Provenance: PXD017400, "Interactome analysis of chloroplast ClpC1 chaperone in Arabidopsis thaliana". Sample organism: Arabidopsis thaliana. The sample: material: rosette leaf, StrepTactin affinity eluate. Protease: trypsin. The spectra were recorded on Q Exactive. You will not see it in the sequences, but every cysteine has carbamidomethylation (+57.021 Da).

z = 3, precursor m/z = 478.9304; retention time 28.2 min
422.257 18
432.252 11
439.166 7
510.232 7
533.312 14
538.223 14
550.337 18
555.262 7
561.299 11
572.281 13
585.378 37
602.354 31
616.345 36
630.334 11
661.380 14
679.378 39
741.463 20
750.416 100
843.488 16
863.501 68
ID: WQTGVLAEQFKK
Probability correct: 0.90
PTMs: none
Calculated mass: 1433.7667 Da
Precursor mass error: +1.9 ppm
Explained intensity: 62%
Order not shown by the fragments: W1-V5, Q9-K12
Interpreted peaks: 432.252 -> y7++, 533.312 -> y4-NH3+, 550.337 -> y4+, 555.262 -> b5-NH3+, 572.281 -> b5+, 616.345 -> y11-NH3++, 679.378 -> y5+, 750.416 -> y6+, 863.501 -> y7+